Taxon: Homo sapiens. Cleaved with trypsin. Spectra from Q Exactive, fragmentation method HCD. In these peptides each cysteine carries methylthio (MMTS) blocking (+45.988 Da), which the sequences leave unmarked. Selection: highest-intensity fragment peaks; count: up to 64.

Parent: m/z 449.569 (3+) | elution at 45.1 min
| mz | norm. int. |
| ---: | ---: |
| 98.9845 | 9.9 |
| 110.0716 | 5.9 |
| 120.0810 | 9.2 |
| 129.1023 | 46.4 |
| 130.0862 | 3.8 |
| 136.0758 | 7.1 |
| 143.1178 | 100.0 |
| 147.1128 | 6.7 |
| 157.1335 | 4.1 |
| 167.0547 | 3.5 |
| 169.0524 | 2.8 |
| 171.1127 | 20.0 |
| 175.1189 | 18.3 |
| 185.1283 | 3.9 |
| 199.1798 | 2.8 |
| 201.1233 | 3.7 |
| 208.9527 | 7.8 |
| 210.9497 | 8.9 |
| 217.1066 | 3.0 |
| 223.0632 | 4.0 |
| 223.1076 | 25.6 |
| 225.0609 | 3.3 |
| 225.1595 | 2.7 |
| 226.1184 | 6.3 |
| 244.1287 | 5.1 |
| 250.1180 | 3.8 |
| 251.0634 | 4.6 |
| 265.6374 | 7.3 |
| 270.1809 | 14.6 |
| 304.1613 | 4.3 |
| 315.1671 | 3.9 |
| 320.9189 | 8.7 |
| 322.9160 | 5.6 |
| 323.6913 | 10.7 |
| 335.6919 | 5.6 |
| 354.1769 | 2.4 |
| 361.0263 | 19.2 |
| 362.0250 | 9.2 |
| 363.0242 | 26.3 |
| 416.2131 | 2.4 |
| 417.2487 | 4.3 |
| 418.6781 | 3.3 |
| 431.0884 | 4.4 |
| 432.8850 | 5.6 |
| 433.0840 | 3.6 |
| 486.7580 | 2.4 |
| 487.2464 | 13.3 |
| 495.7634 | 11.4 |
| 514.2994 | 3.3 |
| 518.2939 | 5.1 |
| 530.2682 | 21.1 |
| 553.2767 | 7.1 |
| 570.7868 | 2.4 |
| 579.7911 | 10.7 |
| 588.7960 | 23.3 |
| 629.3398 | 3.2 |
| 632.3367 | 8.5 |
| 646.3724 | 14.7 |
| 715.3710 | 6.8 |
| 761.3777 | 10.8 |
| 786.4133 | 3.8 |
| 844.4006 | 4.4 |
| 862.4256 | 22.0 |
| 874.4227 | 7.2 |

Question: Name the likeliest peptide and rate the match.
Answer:
1. GIADKTENTLER (confidence 0.99)

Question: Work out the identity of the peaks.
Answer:
- 143.1178: a2
- 588.7960: y10++
- 862.4256: y7
- 171.1127: b2
- 175.1189: y1
- 487.2464: y8-NH3++
- 495.7634: y8++
- 761.3777: y6
- 579.7911: y10-H2O++
- 632.3367: y5
- 553.2767: y9++
- 244.1287: int DK
- 518.2939: y4
- 417.2487: y3
- 304.1613: y2
- 157.1335: int IA-CO
- 315.1671: int ADK
- 185.1283: int IA
- 486.7580: y8-H2O++
- 416.2131: int ADKT

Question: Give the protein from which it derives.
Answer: PHD finger protein 3 (PHF3, Q92576), residues 382 to 393.